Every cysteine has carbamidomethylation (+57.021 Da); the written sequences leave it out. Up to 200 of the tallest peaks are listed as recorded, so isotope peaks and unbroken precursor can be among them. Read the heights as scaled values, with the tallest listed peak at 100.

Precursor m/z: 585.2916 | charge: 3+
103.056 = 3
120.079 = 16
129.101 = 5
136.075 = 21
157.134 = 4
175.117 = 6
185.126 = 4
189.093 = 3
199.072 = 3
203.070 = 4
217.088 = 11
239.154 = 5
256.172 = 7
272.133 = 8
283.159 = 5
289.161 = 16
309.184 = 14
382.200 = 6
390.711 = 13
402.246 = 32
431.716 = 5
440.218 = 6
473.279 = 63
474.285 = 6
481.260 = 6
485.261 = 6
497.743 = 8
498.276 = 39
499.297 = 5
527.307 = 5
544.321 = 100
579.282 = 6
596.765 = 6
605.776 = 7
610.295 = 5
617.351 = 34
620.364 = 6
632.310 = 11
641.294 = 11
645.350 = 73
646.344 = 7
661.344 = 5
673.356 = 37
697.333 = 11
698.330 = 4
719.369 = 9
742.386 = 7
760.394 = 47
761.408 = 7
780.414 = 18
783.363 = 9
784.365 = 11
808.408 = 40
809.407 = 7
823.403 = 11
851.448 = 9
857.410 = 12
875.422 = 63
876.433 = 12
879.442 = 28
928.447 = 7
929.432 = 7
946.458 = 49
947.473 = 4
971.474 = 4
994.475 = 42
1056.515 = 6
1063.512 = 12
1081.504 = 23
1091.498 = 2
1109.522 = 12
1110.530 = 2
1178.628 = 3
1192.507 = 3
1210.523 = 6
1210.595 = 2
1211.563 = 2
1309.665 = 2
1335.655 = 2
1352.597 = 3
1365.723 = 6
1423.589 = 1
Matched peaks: b2-17^2 (120.079), Imm-Y (136.075), int AI-28 (157.134), y1 (175.117), int AI (185.126), b2-17 (239.154), b2 (256.172), y2-17 (272.133), y2 (289.161), y3 (402.246), b7-17^2 (431.716), y4 (473.279), y4 iso1 (474.285), b8^2 (497.743), b4 (498.276), y5 (544.321), precursor-18^3 (579.282), b10-18^2 (596.765), b10^2 (605.776), a5 (617.351), b11^2 (641.294), b5 (645.350), y6 (673.356), y7-18 (742.386), y7 (760.394), a6 (780.414), b6 (808.408), b6 iso1 (809.407), a7 (851.448), y8-18 (857.410), y8 (875.422), y8 iso1 (876.433), b7 (879.442), y9-18 (928.447), y9-17 (929.432), y9 (946.458), b8 (994.475), b9 (1081.504), y10-18 (1091.498), y10 (1109.522), y10 iso1 (1110.530)
Top candidate: VRQNFYADSEAAINR
Match probability: 0.99
Mods: none
Calculated mass: 1752.8543 Da
Precursor error: -0.8 ppm
Measured neutral mass: 1752.853 Da
Residues the ladder does not order: V1-R2, Q3-N4

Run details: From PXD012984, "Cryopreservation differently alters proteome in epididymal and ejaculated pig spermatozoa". Origin (species): Sus scrofa domesticus. Sample details: material: spermatozoa. Proteins were subjected to digestion with trypsin. Which instrument? TripleTOF 5600.